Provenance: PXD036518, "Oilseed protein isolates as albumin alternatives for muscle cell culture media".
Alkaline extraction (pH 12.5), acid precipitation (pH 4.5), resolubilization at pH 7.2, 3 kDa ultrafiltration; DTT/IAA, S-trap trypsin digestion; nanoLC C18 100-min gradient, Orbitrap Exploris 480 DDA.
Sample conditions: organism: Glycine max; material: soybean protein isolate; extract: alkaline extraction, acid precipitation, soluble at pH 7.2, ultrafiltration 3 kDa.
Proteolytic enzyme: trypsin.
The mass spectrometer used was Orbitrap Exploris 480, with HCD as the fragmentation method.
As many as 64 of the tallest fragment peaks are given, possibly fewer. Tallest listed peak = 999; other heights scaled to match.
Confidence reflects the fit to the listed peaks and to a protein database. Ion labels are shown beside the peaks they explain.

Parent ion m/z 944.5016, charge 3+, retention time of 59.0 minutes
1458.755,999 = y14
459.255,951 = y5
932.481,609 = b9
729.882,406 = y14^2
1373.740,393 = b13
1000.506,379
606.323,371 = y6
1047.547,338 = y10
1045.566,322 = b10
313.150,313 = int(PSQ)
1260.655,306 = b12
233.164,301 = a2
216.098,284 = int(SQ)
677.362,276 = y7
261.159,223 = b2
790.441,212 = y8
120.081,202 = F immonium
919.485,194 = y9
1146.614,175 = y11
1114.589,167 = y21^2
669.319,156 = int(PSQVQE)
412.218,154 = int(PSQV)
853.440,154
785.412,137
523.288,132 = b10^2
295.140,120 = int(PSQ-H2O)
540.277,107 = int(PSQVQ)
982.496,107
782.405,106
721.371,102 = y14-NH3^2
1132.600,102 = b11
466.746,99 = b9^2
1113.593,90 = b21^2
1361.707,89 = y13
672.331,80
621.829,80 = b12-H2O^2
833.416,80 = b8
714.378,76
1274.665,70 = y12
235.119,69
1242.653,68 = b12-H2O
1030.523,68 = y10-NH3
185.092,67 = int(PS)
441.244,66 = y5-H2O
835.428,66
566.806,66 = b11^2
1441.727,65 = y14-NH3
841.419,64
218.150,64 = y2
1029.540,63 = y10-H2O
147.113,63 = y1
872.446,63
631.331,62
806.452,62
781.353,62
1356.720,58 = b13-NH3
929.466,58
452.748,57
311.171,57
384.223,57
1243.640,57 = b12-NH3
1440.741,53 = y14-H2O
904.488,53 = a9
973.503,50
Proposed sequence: FLAGSKDNVISQIPSQVQELAFPGSAK
Conf.: secure, 99%
Modified residues: none
Precursor error: -1.2 ppm
Backbone bonds with an ion: 19 of 26
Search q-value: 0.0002
Order taken from the database: F1-L2, A3-K6, D7-N8, P23-S25